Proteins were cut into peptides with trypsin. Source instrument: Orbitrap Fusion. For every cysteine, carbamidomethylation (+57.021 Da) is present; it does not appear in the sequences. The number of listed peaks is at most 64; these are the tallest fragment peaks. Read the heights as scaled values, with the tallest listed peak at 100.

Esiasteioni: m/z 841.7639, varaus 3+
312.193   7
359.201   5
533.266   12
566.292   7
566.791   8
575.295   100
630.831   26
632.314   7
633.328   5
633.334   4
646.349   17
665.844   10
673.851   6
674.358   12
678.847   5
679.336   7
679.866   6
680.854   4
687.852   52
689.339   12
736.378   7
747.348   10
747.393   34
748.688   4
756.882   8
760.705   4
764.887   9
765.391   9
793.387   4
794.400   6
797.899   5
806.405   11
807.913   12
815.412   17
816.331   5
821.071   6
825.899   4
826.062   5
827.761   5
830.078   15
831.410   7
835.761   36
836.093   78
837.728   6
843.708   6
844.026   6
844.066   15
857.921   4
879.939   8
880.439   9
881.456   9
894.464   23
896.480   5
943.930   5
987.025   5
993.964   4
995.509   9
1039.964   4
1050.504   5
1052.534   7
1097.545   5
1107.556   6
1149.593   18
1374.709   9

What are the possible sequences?
TPILLVHGEADNNPGTFTLQTER [99%]

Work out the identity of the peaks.
575.295  y10++
836.093  prec-NH3+++
687.852  b13++
835.761  prec-H2O+++
747.393  y6+
630.831  b12++
894.464  y7+
1149.593  y10+
815.412  b16++
646.349  y5+
689.339  y12++
533.266  y4+
806.405  b16-H2O++
995.509  y8+
765.391  b15++ iso1
880.439  b17-NH3++
764.887  b15++
566.791  y10-H2O++ iso1
879.939  b17-H2O++
566.292  y10-H2O++
679.336  b13-NH3++
736.378  b14++
312.193  b3+
632.314  y11++
1052.534  y9+
1097.545  y20-H2O++
678.847  b13-H2O++
943.930  y17++

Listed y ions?
y4, y5, y6, y7, y8, y9, y10, y11, y12 and y17.

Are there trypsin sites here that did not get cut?
None present.

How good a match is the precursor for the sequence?
The theoretical m/z is 841.7661, which gives an error of -2.6 ppm.

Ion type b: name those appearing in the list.
b3, b12, b13, b14, b15 and b16.